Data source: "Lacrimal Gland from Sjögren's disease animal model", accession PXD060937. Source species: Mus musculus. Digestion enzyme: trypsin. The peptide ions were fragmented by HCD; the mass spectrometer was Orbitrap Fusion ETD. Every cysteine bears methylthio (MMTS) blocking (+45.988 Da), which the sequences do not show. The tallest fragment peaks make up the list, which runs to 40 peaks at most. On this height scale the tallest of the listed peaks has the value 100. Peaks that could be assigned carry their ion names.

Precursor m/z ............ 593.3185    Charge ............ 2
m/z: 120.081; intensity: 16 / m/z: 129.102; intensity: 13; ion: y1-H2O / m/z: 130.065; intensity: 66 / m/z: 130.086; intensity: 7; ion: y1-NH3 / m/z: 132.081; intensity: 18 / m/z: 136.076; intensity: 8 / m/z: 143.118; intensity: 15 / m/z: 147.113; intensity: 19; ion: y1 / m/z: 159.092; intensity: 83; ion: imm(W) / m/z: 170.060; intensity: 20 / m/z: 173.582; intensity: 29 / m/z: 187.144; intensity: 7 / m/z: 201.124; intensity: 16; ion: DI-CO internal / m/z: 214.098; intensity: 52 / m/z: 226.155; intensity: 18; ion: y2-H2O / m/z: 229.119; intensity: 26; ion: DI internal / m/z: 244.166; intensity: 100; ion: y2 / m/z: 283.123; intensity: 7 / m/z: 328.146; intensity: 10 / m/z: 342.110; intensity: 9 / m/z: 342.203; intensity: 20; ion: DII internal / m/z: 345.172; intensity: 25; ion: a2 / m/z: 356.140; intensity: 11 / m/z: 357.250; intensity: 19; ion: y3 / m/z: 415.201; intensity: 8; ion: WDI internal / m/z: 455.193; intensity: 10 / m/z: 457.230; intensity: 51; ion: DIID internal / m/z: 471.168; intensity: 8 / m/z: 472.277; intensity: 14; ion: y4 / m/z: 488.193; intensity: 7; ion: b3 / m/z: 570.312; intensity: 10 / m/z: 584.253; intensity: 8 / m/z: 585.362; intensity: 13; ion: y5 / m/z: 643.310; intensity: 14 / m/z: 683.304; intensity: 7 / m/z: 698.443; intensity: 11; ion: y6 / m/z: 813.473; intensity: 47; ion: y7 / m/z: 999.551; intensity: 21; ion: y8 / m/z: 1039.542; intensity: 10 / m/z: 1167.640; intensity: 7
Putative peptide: WWDIIDIPK
Est. probability: 0.99
Chemical formula: C59H84N12O14; Calculated mass: 1184.6230 Da; Precursor mass error: -0.5 ppm; Bond coverage: 8 of 8; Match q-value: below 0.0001; Protein: Alpha-mannosidase 2 (Man2a1, P27046); Location: 221-229; Organism: Mus musculus; Measured neutral mass: 1184.622 Da